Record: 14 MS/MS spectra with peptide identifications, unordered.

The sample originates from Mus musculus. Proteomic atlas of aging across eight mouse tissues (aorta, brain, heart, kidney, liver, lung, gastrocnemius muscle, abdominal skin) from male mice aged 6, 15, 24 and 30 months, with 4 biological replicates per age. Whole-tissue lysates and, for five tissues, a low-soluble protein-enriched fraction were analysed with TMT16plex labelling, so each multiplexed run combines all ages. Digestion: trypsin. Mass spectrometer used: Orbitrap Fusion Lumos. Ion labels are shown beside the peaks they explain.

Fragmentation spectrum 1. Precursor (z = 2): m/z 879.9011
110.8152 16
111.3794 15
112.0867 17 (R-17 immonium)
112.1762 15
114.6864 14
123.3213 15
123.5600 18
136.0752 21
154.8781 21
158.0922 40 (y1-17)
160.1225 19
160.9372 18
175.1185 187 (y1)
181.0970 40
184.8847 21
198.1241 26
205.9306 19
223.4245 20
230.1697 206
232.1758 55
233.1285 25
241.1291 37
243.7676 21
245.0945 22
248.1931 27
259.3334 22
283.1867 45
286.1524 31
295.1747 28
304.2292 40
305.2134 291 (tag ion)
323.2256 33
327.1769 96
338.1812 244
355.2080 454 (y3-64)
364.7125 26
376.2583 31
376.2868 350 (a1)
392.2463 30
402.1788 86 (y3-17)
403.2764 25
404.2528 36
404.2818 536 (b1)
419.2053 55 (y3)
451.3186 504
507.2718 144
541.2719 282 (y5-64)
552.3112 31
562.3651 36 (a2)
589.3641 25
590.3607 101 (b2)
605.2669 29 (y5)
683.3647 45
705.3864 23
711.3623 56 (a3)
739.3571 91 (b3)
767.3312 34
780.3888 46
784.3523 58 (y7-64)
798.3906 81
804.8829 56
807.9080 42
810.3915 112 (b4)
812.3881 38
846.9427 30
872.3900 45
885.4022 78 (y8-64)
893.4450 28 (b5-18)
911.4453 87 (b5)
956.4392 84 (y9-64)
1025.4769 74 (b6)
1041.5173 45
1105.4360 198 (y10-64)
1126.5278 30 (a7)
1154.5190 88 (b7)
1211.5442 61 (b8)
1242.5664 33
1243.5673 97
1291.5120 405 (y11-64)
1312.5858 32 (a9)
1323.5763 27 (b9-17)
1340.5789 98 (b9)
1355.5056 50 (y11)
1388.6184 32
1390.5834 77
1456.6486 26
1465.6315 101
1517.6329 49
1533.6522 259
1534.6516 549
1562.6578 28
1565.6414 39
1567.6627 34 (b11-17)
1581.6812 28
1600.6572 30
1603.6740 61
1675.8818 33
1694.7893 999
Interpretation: [+304.2071]-VWC[+45.9877]ATNEGEPM[+15.9949]R 0.90

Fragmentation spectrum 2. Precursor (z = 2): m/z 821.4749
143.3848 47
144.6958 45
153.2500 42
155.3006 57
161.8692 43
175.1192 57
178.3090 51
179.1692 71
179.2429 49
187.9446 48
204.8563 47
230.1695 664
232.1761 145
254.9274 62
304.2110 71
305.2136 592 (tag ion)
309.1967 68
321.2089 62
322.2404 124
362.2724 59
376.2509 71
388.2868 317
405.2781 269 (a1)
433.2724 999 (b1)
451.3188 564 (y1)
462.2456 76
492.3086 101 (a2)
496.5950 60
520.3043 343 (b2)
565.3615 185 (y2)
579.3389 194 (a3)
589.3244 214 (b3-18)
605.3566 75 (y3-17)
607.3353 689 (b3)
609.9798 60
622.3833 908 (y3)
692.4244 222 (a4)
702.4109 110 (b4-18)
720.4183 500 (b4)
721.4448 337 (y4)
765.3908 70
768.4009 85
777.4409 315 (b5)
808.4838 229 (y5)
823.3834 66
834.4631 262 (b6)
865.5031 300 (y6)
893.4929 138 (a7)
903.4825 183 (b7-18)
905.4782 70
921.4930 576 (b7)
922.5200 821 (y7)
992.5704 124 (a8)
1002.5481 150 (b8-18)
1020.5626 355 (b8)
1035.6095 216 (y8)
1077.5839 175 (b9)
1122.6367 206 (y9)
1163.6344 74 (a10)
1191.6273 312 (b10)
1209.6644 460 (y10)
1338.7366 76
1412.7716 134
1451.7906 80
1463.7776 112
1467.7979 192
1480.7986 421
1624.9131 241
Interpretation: [TMTpro]-QSSLGGSVGNK[TMTpro] 0.99
Monoisotopic mass: 1640.9343 Da; Intensity explained: 74%; Cleavages seen: 10 of 10

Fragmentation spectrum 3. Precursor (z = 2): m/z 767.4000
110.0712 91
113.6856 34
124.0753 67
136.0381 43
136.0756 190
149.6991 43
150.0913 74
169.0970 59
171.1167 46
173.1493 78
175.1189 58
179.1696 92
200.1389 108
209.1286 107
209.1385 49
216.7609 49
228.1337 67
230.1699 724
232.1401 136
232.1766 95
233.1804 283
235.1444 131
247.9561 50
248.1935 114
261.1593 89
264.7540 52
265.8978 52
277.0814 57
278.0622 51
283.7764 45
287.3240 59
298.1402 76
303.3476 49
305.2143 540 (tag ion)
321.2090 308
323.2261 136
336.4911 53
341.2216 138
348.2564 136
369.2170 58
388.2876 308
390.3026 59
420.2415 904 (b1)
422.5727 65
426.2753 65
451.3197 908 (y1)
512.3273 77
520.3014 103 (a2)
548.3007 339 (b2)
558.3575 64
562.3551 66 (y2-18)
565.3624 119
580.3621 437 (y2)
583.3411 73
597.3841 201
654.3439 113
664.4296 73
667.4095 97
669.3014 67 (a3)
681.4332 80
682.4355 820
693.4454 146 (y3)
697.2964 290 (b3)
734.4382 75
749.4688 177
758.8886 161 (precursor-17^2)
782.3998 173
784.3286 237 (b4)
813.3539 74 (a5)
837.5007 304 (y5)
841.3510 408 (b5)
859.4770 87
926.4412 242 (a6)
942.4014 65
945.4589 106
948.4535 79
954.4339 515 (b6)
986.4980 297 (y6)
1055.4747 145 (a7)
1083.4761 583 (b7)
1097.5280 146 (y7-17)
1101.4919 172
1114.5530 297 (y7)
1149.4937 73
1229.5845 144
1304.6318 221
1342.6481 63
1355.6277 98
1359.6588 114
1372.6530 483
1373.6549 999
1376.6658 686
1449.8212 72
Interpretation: [+304.2071]-DQC[+45.9877]SGLEK[+304.2071] 0.90

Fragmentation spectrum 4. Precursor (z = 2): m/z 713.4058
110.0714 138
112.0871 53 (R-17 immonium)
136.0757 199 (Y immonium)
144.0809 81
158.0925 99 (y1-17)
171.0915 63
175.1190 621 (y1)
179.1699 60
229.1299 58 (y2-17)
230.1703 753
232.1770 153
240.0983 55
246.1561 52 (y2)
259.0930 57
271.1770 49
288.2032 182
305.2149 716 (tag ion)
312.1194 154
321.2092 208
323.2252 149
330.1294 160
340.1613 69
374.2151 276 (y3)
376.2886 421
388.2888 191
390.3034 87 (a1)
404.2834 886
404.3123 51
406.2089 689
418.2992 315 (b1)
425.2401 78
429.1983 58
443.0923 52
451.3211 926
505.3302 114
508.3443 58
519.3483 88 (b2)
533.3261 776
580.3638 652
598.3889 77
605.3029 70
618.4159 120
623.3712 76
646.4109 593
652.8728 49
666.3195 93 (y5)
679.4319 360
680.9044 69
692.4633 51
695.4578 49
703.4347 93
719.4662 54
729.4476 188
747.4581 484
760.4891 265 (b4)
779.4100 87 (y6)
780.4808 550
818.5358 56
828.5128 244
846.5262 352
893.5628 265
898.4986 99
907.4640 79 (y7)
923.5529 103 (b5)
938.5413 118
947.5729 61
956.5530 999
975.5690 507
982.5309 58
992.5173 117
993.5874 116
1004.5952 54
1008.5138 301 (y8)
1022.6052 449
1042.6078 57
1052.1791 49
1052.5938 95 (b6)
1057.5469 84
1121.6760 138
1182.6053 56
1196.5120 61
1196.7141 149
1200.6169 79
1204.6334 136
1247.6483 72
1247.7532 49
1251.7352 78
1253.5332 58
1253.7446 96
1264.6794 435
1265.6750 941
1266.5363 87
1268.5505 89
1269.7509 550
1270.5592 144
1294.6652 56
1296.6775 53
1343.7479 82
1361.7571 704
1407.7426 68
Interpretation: [TMTpro]-LTQLYEQAR 0.90
Monoisotopic mass: 1424.7948 Da; Intensity explained: 17%; Cleavages seen: 8 of 8

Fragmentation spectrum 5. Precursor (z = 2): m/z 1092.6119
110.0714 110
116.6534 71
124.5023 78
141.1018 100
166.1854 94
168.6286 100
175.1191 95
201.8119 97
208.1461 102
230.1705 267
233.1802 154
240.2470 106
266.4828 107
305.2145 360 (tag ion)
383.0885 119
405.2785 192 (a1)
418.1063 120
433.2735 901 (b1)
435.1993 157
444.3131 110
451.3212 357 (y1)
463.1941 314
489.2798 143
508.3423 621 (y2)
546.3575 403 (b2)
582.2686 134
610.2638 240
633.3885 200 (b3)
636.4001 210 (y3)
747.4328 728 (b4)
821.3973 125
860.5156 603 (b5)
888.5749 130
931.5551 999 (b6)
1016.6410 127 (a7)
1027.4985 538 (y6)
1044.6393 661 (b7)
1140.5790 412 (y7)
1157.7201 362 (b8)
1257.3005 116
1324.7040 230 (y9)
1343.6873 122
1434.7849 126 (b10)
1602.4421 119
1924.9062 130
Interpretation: [+304.2071]-QLSNLALLC[+45.9877]QNQGK[+304.2071] 0.90

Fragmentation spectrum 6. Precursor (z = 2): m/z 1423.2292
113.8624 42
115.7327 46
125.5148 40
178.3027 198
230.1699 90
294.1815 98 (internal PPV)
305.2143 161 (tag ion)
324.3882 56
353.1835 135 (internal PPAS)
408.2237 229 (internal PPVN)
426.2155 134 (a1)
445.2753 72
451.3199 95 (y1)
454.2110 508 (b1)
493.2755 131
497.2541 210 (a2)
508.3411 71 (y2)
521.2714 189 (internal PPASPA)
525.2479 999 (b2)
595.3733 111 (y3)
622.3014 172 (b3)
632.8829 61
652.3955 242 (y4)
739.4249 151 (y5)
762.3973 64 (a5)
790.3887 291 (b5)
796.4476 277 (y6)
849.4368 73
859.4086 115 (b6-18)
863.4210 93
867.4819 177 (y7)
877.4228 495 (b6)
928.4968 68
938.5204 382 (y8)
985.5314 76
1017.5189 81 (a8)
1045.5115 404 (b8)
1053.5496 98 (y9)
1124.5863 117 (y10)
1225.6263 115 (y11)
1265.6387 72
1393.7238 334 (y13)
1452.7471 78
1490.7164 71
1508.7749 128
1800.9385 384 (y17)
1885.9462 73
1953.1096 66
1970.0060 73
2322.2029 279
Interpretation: [+304.2071]-C[+45.9877]APPASPAPPVNPATADAAGSGSGK[+304.2071] 0.90

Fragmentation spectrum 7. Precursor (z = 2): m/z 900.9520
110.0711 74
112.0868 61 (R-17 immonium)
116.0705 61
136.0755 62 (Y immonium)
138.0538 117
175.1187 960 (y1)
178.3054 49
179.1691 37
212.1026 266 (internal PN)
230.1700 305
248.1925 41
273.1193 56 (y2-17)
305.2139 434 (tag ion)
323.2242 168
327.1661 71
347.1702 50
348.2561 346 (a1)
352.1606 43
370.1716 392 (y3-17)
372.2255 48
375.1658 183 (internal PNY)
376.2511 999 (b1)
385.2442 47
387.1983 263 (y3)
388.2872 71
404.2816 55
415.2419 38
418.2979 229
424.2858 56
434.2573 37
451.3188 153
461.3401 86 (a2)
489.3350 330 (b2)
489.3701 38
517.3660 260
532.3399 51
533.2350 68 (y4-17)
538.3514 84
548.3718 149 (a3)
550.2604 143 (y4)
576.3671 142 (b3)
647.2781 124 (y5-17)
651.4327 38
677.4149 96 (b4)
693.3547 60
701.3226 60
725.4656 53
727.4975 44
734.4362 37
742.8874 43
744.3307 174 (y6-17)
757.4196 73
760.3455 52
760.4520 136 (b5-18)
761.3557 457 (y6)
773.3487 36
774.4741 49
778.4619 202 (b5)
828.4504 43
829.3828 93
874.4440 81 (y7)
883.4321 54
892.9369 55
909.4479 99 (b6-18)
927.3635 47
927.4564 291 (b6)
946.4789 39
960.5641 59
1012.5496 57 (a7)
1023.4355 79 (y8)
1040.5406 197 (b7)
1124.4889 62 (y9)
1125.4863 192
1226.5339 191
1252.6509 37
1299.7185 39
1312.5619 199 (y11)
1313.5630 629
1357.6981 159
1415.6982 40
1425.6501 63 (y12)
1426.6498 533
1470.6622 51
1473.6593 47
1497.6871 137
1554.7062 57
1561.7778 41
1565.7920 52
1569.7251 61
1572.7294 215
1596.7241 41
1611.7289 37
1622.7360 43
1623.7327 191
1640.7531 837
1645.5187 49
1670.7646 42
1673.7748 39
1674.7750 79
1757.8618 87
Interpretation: [+304.2071]-AISTTC[+45.9877]IPNYPDR 0.90

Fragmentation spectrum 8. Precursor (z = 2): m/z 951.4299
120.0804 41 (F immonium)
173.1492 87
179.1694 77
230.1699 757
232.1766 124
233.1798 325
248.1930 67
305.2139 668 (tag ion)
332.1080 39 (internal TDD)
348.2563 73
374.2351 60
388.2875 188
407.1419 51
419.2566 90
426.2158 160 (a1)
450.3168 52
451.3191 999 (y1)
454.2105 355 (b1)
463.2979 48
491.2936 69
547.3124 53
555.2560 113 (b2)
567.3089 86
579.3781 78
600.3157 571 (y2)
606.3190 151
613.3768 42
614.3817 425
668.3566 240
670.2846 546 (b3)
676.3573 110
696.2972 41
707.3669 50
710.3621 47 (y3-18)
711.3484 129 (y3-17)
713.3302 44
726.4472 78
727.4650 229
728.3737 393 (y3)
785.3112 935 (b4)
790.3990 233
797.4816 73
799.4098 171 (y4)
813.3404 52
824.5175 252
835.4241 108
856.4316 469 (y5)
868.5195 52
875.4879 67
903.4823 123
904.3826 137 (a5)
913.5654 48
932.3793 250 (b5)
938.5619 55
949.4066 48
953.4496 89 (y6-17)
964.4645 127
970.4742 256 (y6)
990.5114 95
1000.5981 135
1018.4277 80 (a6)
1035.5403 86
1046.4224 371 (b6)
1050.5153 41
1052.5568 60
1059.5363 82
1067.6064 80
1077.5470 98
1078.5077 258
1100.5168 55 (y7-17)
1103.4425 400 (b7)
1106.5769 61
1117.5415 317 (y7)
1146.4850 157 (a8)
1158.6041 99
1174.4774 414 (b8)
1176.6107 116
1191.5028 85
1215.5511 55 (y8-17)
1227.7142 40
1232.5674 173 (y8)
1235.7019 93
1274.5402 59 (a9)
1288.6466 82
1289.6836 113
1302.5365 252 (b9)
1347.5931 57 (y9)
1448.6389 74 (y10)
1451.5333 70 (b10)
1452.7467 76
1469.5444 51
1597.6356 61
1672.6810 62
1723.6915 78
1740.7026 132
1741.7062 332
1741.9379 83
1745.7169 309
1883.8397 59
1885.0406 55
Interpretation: [+304.2071]-C[+45.9877]TDDFNGAQC[+45.9877]K[+304.2071] 0.90

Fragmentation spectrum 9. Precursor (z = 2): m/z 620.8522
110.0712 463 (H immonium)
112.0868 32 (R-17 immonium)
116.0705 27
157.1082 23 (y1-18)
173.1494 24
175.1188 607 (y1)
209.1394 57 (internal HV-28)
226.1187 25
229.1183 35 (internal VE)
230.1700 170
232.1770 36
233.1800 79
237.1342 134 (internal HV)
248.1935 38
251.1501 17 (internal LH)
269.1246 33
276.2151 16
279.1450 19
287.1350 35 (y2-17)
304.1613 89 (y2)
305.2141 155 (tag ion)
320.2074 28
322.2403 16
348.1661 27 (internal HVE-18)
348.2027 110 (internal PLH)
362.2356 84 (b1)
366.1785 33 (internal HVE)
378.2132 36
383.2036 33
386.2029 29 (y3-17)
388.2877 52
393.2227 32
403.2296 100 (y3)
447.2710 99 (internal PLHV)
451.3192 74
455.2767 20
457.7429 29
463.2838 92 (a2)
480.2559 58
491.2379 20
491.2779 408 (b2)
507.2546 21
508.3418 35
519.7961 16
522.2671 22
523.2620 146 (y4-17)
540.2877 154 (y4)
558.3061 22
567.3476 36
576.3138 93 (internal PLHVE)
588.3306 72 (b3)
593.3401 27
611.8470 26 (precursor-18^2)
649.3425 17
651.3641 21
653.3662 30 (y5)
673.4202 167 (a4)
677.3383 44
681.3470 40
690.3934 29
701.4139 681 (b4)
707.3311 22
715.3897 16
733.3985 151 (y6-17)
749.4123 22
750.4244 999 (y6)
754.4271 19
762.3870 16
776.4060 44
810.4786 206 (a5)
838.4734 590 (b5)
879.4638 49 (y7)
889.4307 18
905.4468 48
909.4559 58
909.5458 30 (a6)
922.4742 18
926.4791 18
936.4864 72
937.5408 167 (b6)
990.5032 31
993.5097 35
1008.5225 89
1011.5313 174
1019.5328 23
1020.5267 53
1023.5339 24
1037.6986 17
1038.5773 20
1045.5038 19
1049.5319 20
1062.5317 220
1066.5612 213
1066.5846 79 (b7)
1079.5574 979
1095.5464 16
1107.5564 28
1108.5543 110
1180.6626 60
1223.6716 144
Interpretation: [TMTpro]-GEPLHVER 0.99
Monoisotopic mass: 1239.6896 Da; Intensity explained: 62%; Cleavages seen: 7 of 7

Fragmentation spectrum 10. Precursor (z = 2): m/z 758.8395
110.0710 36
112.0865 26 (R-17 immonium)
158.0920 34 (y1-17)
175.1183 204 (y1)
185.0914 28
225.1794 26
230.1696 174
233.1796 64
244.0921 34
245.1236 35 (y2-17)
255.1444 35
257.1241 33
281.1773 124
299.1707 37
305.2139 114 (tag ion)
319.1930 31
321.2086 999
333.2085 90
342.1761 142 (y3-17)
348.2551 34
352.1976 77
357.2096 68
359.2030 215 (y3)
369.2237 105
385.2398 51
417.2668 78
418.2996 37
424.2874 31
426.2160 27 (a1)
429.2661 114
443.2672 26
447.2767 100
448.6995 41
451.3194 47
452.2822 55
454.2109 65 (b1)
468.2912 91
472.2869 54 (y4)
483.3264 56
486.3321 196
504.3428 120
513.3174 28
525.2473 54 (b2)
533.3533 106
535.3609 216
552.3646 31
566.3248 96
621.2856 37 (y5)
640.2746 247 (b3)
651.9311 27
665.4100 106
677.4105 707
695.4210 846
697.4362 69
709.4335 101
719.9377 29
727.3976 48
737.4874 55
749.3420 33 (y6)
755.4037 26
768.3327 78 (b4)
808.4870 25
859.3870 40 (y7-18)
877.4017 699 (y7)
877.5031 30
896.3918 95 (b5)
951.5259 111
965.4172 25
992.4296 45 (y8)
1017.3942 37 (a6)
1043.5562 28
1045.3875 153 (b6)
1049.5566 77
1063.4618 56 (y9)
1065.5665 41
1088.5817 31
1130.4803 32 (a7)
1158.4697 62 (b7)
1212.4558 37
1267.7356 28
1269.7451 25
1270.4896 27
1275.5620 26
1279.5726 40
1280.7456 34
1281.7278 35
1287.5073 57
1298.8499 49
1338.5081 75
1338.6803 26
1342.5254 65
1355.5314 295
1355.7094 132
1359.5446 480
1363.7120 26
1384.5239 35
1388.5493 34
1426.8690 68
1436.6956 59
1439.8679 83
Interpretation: [+304.2071]-C[+45.9877]ADQQC[+45.9877]IPSR 0.90

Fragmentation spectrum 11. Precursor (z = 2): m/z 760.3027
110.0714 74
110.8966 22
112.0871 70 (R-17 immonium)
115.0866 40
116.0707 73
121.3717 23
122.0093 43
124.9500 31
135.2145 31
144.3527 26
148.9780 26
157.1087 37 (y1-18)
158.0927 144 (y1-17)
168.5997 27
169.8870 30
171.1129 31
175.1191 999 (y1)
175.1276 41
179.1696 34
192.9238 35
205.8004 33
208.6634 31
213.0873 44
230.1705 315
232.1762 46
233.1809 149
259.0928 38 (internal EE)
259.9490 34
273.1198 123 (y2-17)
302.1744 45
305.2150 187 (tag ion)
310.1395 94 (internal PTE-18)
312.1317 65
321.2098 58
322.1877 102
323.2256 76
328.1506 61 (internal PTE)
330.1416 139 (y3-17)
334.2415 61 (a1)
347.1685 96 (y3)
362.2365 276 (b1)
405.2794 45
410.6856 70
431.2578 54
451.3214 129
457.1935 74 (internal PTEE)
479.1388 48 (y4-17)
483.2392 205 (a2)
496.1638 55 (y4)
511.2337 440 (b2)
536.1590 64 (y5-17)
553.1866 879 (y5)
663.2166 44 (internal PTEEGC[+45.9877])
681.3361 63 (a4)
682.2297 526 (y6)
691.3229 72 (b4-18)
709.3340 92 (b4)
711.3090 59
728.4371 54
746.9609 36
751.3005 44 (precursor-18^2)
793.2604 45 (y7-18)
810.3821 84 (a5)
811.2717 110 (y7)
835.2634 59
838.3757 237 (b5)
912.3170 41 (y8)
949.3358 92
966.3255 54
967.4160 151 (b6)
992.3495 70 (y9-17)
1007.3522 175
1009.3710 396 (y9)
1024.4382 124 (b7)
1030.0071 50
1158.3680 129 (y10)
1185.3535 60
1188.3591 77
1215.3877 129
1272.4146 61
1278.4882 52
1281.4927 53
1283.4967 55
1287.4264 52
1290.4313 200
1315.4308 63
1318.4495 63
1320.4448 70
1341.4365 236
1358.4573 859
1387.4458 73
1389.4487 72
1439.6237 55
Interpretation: [+304.2071]-GC[+45.9877]PTEEGC[+45.9877]GDR 0.90

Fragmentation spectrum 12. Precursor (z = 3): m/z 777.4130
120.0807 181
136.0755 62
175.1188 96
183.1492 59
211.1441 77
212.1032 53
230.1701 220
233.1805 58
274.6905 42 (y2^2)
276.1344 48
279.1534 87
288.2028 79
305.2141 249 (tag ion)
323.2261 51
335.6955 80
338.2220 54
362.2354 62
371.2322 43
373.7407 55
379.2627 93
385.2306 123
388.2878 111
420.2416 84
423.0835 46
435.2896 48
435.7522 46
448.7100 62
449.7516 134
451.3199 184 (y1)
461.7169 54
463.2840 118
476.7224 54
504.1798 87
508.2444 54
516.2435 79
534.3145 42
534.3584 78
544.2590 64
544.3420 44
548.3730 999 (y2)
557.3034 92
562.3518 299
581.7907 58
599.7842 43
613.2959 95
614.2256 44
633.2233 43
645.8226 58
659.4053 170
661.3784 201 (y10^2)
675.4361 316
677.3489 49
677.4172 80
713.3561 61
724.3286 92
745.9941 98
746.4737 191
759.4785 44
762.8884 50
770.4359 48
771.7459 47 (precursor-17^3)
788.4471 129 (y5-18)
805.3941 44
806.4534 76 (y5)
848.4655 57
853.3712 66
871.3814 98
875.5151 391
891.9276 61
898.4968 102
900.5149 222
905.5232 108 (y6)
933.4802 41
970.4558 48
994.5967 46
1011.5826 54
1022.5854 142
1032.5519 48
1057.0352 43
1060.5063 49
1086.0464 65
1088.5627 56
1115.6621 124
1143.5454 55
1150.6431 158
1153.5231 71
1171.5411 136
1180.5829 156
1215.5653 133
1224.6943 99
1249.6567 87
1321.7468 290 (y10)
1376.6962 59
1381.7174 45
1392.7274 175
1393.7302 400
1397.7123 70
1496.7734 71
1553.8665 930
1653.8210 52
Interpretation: [+304.2071]-LC[+45.9877]DVDIDTSIVNSGPK[+304.2071] 0.90

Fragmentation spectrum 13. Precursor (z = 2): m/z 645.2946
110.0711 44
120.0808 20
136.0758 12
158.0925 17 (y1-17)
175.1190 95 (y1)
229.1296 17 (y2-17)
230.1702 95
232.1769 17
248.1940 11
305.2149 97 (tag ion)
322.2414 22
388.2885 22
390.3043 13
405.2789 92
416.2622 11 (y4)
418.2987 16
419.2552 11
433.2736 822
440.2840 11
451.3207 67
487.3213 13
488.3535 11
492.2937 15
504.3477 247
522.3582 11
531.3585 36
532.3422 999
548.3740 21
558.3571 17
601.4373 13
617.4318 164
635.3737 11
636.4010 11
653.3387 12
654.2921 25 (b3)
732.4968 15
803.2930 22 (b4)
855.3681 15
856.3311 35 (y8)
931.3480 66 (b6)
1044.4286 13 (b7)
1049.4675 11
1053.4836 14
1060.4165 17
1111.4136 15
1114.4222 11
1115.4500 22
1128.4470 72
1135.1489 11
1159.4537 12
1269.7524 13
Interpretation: [+304.2071]-EC[+45.9877]AC[+45.9877]AGLAR 0.90

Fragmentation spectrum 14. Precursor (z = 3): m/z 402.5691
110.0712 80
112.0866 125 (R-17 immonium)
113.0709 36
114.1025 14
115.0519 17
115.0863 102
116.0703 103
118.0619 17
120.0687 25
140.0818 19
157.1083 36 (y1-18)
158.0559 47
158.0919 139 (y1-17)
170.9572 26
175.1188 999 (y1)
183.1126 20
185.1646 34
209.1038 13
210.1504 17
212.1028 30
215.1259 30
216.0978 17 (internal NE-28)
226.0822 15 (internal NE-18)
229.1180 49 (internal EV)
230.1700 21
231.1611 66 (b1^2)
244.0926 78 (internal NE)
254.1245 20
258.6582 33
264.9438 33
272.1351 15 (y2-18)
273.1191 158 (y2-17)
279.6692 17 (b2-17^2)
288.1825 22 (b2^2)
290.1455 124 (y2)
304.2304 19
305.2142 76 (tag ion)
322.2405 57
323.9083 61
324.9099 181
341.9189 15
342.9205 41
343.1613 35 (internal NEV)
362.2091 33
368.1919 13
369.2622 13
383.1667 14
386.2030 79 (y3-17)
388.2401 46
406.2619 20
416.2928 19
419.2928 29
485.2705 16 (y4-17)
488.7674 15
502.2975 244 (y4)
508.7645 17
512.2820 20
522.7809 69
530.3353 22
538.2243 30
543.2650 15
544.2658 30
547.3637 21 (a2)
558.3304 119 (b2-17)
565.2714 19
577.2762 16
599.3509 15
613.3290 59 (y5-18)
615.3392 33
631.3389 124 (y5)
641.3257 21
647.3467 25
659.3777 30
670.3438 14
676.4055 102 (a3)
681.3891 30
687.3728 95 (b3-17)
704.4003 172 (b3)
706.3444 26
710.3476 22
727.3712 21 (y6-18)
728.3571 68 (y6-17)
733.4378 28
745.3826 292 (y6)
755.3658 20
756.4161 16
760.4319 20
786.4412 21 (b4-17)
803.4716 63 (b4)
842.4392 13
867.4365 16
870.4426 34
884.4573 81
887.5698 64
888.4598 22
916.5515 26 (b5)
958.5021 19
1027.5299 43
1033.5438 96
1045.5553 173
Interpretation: [TMTpro]-RNEVLDR 0.99
Monoisotopic mass: 1204.6849 Da; Intensity explained: 59%; Cleavages seen: 6 of 6